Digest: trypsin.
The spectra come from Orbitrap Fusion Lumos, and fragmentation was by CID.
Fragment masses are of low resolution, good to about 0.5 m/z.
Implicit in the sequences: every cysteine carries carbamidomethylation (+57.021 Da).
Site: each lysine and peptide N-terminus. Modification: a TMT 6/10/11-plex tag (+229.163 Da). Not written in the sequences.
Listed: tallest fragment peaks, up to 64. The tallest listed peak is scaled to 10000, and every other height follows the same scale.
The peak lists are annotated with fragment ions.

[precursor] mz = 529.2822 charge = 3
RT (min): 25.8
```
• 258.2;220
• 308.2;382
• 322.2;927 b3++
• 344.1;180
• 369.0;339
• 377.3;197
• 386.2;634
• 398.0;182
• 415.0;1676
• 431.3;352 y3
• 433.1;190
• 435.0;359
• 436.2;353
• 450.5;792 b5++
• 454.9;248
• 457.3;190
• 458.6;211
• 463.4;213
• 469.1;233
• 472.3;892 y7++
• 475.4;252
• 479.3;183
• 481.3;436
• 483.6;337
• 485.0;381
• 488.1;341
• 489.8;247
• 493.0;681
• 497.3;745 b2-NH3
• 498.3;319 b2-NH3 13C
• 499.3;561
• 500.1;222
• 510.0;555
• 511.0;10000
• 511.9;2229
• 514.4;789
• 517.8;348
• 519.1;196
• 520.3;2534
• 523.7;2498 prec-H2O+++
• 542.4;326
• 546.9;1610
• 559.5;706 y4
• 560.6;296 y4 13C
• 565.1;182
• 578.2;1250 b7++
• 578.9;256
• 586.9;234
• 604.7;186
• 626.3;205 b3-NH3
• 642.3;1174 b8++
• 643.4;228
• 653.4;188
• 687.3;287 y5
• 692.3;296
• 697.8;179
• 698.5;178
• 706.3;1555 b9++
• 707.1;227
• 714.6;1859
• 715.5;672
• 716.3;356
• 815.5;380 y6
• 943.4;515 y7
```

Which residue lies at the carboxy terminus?
R, arginine.

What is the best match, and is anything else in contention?
RQEQQQQQQR
Confidence in the match: 99%